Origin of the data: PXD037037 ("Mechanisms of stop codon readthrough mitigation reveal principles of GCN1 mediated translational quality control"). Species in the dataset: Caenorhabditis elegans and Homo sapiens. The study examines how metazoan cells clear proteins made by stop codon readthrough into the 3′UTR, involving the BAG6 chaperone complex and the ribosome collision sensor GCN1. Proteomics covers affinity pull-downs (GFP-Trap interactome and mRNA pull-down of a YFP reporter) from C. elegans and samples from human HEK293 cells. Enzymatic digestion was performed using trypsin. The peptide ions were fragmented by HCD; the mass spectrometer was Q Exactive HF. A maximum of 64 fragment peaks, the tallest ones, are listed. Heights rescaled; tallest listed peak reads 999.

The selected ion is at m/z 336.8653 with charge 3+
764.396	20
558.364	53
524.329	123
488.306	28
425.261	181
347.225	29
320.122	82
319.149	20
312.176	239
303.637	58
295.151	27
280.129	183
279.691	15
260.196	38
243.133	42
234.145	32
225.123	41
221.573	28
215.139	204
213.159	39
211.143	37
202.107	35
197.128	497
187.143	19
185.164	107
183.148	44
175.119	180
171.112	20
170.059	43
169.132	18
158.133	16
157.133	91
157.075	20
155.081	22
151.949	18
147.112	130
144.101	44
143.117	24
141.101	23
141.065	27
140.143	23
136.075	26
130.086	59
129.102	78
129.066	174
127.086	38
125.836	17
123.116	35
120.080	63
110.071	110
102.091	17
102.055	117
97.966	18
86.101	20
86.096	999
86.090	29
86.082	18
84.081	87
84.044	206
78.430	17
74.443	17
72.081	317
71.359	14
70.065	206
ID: EIELVIHR
Estimated confidence: almost certain
Modified residues: none; Molecular formula: C45H77N13O13; Monoisotopic mass: 1007.5764 Da; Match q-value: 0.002; Source protein: Centrosomal protein of 131 kDa (CEP131, Q9UPN4); Location: 899-906; Residues the ladder does not order: E1-I2, E3-L4
Annotation: y1+ 175.12 | y2+ 312.18 | y3+ 425.26 | y4+ 524.33 | b2+ 243.13 | y2-NH3+ 295.15 | b2-H2O+ 225.12 | a1+ 102.06 | a2+ 215.14 | LV-CO internal 185.16 | LV internal 213.16 | immonium V 72.08 | immonium E-H2O 84.04 | immonium L/I 86.10 | immonium H 110.07